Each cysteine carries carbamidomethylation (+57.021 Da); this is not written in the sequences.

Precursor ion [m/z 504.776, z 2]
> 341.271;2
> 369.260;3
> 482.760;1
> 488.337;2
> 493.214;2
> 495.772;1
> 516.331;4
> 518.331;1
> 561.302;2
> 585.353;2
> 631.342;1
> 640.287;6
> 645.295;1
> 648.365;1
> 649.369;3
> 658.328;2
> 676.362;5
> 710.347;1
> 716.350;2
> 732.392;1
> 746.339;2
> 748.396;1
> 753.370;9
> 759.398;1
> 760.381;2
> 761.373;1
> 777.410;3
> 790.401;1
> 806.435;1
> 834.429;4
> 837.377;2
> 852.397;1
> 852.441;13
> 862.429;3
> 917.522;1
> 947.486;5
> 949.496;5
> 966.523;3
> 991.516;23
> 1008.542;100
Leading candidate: RVIFCTGR (prob. 0.99)
Calculated mass: 1007.5335 Da; Bonds covered: 7 of 7; Order not shown by the fragments: none
Fragment ions:
493.214	y4
640.287	y5
753.370	y6
852.441	y7
369.260	b3
516.331	b4
676.362	b5
777.410	b6
834.429	b7
759.398	b6-H2O
760.381	b6-NH3
341.271	a3
488.337	a4
648.365	a5
806.435	a7
495.772	prec-H2O^2+
1008.542	prec

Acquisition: Protein digestion was performed with trypsin. Instrument used: timsTOF Pro.